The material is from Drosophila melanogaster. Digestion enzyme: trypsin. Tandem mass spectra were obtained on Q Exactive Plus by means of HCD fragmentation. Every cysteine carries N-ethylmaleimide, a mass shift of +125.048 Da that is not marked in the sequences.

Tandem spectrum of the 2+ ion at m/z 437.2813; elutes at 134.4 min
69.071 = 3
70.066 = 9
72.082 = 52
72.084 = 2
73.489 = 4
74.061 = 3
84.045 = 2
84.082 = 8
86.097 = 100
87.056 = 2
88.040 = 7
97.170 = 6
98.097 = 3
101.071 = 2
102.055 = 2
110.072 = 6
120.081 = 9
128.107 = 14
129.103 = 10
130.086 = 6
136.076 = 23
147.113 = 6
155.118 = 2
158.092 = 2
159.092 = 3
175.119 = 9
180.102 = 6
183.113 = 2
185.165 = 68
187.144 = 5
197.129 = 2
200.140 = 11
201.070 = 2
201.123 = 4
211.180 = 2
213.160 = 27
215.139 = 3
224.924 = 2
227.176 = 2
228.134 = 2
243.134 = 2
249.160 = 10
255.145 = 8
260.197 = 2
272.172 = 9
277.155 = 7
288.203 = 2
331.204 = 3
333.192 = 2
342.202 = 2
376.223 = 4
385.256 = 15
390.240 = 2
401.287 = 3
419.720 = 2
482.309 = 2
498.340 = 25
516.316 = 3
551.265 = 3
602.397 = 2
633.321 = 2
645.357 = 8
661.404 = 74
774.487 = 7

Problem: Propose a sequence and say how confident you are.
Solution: VLYLLPR
Assignment confidence: 0.99

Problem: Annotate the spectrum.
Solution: 175.12 = y1; 272.17 = y2; 385.26 = y3; 498.34 = y4; 661.40 = y5; 331.20 = y5²⁺; 774.49 = y6; 213.16 = b2; 376.22 = b3; 602.40 = b5; 158.09 = y1-NH3; 255.15 = y2-NH3; 185.17 = a2; 227.18 = int. LL; 249.16 = int. LY-CO; 277.16 = int. LY; 390.24 = int. LYL; 70.07 = Imm-P; 72.08 = Imm-V; 86.10 = Imm-L/I; 136.08 = Imm-Y

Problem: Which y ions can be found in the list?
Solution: y1, y2, y3, y4, y5 and y6.

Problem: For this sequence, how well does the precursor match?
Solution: The computed m/z is 437.2815; the error is therefore -0.4 ppm.

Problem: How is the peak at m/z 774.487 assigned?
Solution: At m/z 774.487: y6, corresponding to the last 6 residues (LYLLPR), charge 1+.

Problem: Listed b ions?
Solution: b2, b3 and b5.